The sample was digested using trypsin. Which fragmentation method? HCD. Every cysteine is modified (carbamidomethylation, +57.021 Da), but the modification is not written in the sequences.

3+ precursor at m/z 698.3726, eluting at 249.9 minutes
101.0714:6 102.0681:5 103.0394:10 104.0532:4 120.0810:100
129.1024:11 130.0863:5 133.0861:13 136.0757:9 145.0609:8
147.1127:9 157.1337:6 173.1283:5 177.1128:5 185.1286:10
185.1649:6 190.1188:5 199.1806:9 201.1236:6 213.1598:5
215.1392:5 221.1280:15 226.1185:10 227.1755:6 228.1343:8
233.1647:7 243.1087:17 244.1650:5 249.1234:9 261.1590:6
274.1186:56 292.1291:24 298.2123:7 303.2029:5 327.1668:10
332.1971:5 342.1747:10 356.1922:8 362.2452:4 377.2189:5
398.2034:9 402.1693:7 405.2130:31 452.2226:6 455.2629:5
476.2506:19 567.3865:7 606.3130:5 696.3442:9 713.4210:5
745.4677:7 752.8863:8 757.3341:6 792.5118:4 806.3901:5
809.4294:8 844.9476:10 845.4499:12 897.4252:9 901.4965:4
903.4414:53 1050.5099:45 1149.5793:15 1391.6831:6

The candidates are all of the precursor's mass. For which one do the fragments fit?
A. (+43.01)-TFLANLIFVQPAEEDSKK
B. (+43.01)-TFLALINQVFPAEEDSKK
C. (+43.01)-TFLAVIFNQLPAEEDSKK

B, (+43.01)-TFLALINQVFPAEEDSKK. Matches among the b and y ions: 13 for A, 17 for B and 13 for C.

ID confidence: 99%
Interpreted peaks:
101.07  immonium Q
120.08  immonium F
129.10  y1-18
130.09  y1-17
145.06  b1
147.11  y1
157.13  internal-LA-28
185.13  internal-LA
199.18  internal-LI-28
227.18  internal-LI
228.13  internal-IN
233.16  internal-FL-28
243.11  internal-NQ
261.16  internal-FL
274.12  b2-18
292.13  b2
298.21  internal-LAL
332.20  internal-FLA
342.17  internal-NQV
356.19  internal-INQ
377.22  a3
405.21  b3
452.22  y8^2
455.26  internal-INQV
476.25  b4
606.31  y5
696.34  y12^2
752.89  y13^2
806.39  y7
809.43  y14^2
844.95  y15^2
845.45  y15^2+i
901.50  y16^2
903.44  y8
1050.51  y9
1149.58  y10
1391.68  y12